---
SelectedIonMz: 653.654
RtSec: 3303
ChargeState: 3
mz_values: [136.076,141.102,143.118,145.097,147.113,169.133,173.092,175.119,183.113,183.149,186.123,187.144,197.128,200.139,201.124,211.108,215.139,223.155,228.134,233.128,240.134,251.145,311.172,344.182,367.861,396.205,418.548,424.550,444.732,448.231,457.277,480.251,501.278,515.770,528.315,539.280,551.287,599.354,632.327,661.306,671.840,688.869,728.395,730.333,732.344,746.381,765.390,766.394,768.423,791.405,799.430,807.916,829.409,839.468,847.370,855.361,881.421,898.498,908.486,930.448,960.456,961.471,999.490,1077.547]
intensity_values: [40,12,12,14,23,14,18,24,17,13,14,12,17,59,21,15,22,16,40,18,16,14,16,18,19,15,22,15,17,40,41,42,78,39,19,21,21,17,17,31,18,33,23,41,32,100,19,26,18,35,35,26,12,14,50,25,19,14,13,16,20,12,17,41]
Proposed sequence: K[Carbamidomethyl]LSPLGDAC[Carbamidomethyl]LDAC[Carbamidomethyl]PAGTR
Est. probability: 35%
Lower-ranked matches: [Carbamidomethyl]-KLSPLGDAC[Carbamidomethyl]LDAC[Carbamidomethyl]PAGTR, probability 30%; KLSPLGD[Carbamidomethyl]AC[Carbamidomethyl]LDAC[Carbamidomethyl]PAGTR, probability 20%
Too few site-determining ions to place the modification firmly.
Annotated peaks, assuming the first: 141.102: b2-H2O(2+); 175.119: y1; 251.145: y5(2+); 501.278: y5; 661.306: y6; 732.344: y7; 768.423: b7; 839.468: b8; 847.370: y8; 960.456: y9; 999.490: b9

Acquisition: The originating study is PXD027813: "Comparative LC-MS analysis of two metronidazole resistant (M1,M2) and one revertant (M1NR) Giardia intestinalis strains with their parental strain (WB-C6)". The sample was taken from Giardia lamblia ATCC 50803. Proteomic comparison of two UV-mutagenesis-derived, in vitro selected metronidazole-resistant Giardia intestinalis lines (M1, M2) and a spontaneous sensitive revertant (M1NR) with their parental line WB-C6, to find changes underlying metronidazole resistance. Four replicates per line were grown without metronidazole; M1 was also grown with 20 µM metronidazole. Experimental condition: material: trophozoite cells; medium: TYI-S-33; strain: WB-C6; genotype: parental, metronidazole sensitive. Proteins were cut into peptides with trypsin. The mass spectrometer used was Q Exactive Plus, with HCD as the fragmentation method.